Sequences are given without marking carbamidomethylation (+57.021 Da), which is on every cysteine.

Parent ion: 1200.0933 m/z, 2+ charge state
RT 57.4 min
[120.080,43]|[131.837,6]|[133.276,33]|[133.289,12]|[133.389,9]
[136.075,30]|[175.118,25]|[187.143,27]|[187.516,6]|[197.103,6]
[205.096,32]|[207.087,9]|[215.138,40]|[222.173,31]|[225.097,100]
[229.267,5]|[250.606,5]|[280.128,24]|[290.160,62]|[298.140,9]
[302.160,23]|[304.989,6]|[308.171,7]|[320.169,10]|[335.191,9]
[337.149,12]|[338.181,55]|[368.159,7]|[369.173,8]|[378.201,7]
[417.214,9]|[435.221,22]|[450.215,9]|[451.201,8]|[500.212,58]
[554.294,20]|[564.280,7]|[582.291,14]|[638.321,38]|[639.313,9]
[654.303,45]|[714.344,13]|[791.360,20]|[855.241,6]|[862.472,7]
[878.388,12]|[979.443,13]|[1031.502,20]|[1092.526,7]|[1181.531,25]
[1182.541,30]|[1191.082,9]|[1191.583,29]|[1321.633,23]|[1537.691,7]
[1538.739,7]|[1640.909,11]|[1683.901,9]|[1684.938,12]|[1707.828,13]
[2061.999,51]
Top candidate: HSLPSGLGLSETQITSHGFDSTK 0.99
Modified residues: none
Formula: C103H163N29O37
Error: -1.8 ppm
Intensity explained: 49%
Bonds covered: 12 of 22
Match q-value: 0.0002
Species: Mus musculus
Measured neutral mass: 2398.172 Da
Peak annotations:
y3	335.191
y4	450.215
y6	654.303
y7	791.360
y8	878.388
y9	979.443
y10	1092.526
y12	1321.633
y14	1537.691
y16	1707.828
y20	2061.999
y20^2+	1031.502
b2	225.097
b3	338.181
b9	862.472
b2-H2O	207.087
b3-H2O	320.169
a2	197.103
prec-H2O^2+	1191.082
prec-NH3^2+	1191.583
internal IT-CO	187.143
internal GF	205.096
internal IT	215.138
Imm-F	120.080

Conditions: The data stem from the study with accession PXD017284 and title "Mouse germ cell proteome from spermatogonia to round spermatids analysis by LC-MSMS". The sample was taken from Mus musculus. Experimental condition: material: male germ cells; fraction: fraction 3. Proteins were digested with trypsin. Run on Q Exactive HF, fragmented with HCD.